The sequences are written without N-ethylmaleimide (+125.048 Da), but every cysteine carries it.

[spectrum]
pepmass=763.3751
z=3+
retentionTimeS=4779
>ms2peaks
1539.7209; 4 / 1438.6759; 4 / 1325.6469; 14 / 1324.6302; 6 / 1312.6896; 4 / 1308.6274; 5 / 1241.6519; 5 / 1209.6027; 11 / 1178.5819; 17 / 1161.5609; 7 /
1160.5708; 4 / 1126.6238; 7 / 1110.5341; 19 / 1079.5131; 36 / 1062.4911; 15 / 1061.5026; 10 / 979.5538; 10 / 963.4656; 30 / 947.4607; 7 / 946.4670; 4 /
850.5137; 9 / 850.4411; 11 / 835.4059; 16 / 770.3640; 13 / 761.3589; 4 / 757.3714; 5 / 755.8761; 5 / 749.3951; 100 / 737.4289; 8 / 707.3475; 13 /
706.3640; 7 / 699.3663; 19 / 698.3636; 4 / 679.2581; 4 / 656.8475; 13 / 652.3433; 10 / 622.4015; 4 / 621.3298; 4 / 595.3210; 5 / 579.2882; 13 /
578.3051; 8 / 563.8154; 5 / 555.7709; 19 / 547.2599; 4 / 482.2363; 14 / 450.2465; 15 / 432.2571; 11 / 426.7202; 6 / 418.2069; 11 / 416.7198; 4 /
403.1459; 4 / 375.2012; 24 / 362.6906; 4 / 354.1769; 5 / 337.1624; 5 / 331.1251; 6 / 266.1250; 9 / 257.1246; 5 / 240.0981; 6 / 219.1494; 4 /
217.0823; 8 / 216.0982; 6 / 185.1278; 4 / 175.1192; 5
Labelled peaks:
y1 175.1192
y4 432.2571
y5 595.3210
y6 652.3433
y7 749.3951
y7^2+ 375.2012
y8 850.4411
y10 1079.5131
y11 1178.5819
y12 1325.6469
b2 266.1250
b3 337.1624
b4 450.2465
b5 579.2882
b6 707.3475
b6^2+ 354.1769
b7 835.4059
b7^2+ 418.2069
b8 963.4656
b8^2+ 482.2363
b9 1110.5341
b9^2+ 555.7709
b10 1209.6027
b11 1324.6302
b12 1438.6759
b13 1539.7209
b13^2+ 770.3640
y8-H2O^2+ 416.7198
y9-H2O 946.4670
y9-NH3 947.4607
y10-H2O 1061.5026
y10-NH3 1062.4911
y11-H2O 1160.5708
y11-NH3 1161.5609
y12-NH3 1308.6274
b9-NH3^2+ 547.2599
b13-H2O^2+ 761.3589
prec-H2O^3+ 757.3714
int AL 185.1278
int NT 216.0982
int QQ 257.1246
int DNT 331.1251
Interpretation: HQALQ(+0.98)QQQFVDNTPGYGSLR (low); else HQALQQ(+0.98)QQFVDNTPGYGSLR (very low)

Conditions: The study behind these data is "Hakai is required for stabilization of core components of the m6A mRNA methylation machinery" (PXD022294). The sample analysed here came from Drosophila melanogaster. The sample: strain: S2R+; material: cells; silac mix: Hakai knockdown (heavy) vs lacZ control knockdown (light), forward. For digestion, trypsin was used. Data were collected with HCD fragmentation on Q Exactive Plus.